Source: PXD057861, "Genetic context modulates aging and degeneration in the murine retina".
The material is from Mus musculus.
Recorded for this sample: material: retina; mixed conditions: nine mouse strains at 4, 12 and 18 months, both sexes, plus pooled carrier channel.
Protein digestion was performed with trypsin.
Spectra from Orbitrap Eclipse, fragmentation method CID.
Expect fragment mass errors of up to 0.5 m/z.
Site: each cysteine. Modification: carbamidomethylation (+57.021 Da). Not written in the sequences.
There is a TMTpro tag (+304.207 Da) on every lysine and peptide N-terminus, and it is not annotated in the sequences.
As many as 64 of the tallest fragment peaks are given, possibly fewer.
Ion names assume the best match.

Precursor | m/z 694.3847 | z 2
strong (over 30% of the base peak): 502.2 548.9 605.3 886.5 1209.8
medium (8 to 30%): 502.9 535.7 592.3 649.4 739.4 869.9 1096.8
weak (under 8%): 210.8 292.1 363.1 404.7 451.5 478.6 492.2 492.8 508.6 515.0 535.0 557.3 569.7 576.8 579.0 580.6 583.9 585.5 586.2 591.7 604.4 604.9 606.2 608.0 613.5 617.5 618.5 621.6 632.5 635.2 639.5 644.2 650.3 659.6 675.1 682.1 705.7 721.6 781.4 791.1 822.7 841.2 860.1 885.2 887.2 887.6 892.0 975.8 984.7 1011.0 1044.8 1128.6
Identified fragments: y2 at 292.1 | y4 at 502.2 | y5 at 649.4 | b4 at 739.4 | b5 at 886.5 | b7 at 1096.8 | b8 at 1209.8
Candidates:
1. YSIAFPLLC (firm, 98%)
Chemical formula: C60[13C]7H103N11[15N]2O16S
Theoretical neutral mass: 1386.7542 Da
Precursor mass error: +0.5 ppm
Backbone bonds with an ion: 4 of 8
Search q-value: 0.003
Protein match: Nck-associated protein 1 (Nckap1, P28660)
Protein positions: 565-573
Precursor neutral mass: 1386.755 Da
Order not shown by the fragments: Y1-A4, P6-L7